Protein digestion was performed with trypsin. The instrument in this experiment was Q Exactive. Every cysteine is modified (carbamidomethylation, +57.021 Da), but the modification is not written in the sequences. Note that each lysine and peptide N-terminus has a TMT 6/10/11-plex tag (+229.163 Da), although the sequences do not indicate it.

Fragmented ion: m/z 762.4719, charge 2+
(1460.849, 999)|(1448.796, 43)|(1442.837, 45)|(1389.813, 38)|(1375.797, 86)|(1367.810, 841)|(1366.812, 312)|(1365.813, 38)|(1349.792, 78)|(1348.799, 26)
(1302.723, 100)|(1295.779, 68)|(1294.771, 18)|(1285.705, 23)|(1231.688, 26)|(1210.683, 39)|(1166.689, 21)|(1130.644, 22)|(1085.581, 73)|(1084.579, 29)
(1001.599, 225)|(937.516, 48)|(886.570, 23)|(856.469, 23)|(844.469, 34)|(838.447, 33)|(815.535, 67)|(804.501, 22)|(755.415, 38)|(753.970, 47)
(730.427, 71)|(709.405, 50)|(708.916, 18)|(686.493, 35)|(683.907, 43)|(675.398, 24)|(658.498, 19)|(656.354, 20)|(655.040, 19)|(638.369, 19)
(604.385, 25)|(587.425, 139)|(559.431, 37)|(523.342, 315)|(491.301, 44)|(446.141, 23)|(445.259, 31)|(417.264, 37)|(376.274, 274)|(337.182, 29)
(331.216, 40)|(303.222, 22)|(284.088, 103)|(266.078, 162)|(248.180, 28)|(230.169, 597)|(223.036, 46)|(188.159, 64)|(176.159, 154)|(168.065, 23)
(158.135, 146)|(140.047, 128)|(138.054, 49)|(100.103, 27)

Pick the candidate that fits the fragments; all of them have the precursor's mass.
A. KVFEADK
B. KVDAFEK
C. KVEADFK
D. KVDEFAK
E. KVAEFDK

It is C, KVEADFK.

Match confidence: confident, 99%
Marked peaks:
- cleaved tag, 230.169
- y1, 376.274
- y2, 523.342
- a1, 559.431
- b1, 587.425
- y3, 638.369
- a2, 658.498
- b2, 686.493
- y4, 709.405
- b3, 815.535
- y5, 838.447
- b4, 886.570
- y6, 937.516
- b5, 1001.599